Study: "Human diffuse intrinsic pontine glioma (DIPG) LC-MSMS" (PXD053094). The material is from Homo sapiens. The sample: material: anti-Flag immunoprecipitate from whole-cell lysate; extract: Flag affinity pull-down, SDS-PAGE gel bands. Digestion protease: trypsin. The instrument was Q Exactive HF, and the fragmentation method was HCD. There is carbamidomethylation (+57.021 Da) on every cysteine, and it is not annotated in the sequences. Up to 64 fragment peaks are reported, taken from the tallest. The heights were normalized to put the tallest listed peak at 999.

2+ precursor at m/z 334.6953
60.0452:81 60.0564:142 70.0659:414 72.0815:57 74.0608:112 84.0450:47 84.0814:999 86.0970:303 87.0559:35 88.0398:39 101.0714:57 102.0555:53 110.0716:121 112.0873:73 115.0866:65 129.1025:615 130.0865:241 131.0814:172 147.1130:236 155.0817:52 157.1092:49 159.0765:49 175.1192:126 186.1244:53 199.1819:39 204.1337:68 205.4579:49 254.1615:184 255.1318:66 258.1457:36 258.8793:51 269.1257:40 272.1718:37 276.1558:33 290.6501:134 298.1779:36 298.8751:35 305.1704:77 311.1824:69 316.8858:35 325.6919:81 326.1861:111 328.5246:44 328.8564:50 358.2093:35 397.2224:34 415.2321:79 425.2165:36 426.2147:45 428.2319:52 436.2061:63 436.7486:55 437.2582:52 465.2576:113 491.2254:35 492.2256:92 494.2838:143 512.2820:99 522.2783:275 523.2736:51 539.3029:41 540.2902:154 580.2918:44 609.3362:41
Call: RPGPGGK
Posterior probability: 98%
Theoretical neutral mass: 667.3766 Da
Bonds covered: 5 of 6
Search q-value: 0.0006
Species: Homo sapiens
Residues whose order the peaks leave open: P4-G5
What each peak is: 70.0659: imm P | 84.0814: imm K-17 | 112.0873: imm R-17 | 129.1025: y1-18 | 130.0865: y1-17 | 147.1130: y1 | 186.1244: y2-18 | 204.1337: y2 | 254.1615: b2 | 269.1257: int GPGG | 311.1824: b3 | 325.6919: parent-18^2 | 326.1861: parent-17^2 | 358.2093: y4 | 415.2321: y5 | 465.2576: b5 | 494.2838: a6 | 512.2820: y6 | 522.2783: b6